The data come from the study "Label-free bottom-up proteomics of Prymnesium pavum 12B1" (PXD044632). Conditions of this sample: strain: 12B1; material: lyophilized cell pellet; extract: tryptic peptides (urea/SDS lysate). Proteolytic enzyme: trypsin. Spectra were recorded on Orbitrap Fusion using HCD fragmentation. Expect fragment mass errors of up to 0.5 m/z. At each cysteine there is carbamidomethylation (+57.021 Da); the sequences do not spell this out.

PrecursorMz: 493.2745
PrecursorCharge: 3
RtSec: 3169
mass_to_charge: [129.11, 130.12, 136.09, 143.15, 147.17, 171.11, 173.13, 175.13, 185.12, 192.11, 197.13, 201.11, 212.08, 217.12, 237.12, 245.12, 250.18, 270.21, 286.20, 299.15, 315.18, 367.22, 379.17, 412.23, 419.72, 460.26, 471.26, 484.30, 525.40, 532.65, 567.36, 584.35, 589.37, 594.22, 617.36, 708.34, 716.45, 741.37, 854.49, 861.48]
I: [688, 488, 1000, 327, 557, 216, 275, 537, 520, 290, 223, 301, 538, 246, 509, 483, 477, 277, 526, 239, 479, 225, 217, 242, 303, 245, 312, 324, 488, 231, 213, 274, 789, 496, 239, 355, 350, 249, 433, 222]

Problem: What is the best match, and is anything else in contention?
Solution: VPNSLIGAHPM[+15.9949]VVK
ID confidence: 99%

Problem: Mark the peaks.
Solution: y5 (589.37), y1-H2O (129.11), y1 (147.17), y8 (854.49), y6-H2O (708.34), y9^2+ (484.30), y3^2+ (173.13), y11^2+ (584.35), b2 (197.13), b11^2+ (567.36)

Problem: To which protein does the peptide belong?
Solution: SEC63 domain-containing protein (AB1Y20_009660, A0AB34K2R6), residues 290 to 303.

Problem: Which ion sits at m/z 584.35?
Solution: At m/z 584.35 the ion is y11^2+, which denotes the last 11 residues (SLIGAHPMVVK), charge 2+.

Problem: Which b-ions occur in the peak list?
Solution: b2 and b11.

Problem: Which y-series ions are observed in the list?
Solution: y1, y3, y5, y8, y9 and y11.